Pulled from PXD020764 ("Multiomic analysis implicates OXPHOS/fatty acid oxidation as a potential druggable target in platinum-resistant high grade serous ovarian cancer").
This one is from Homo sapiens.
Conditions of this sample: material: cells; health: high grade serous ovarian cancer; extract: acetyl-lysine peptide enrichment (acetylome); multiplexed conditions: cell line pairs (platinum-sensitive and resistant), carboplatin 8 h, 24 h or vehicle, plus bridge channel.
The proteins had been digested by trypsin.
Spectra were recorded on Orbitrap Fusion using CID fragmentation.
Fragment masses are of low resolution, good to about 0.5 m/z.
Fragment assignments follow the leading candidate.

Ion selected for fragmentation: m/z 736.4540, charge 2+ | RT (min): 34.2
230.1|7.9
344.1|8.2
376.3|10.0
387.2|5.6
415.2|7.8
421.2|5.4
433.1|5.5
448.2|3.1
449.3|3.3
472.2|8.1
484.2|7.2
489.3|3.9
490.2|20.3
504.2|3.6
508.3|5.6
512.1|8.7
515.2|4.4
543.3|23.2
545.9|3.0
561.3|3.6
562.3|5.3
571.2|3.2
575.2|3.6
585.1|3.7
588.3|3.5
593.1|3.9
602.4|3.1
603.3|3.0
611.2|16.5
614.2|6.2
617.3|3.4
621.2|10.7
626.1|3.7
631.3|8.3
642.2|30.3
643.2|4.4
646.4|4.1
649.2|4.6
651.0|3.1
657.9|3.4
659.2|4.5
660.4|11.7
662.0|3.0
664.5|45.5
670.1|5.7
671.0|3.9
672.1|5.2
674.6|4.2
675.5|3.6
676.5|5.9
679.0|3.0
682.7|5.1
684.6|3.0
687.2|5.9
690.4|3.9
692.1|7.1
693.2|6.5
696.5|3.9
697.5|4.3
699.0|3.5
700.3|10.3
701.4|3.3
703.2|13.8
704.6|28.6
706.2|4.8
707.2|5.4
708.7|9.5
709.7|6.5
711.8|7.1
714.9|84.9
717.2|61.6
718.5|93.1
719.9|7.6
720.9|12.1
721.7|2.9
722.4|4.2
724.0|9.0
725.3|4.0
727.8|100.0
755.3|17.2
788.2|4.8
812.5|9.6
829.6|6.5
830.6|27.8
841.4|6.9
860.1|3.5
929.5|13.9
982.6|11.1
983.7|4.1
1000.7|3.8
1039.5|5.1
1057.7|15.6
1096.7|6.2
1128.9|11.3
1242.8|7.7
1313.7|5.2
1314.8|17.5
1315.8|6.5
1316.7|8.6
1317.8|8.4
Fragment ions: 376.3 y1 | 433.1 y2 | 490.2 y3 | 660.4 y4 | 717.2 y5 | 830.6 y6 | 929.5 y7 | 1000.7 y8 | 1057.7 y9 | 344.1 b1 | 472.2 b3 | 543.3 b4 | 642.2 b5 | 755.3 b6 | 812.5 b7 | 982.6 b8 | 1039.5 b9 | 1096.7 b10 | 387.2 a2 | 515.2 a4 | 727.8 prec-H2O^2 | 643.2 b5 13C
Peptide: [TMT6plex]-NAGAVIGK[Acetyl]GGK[TMT6plex] (almost certain)
Mods: a TMT 6/10/11-plex tag on the N-terminus, acetylation on K8 and a TMT 6/10/11-plex tag on K11
Monoisotopic mass: 1470.8924 Da
Precursor error: +0.7 ppm
Backbone bonds with an ion: 10 of 10
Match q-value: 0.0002
Source protein: Heterogeneous nuclear ribonucleoprotein K (HNRNPK, P61978)
Protein positions: 53-63
Measured neutral mass: 1470.893 Da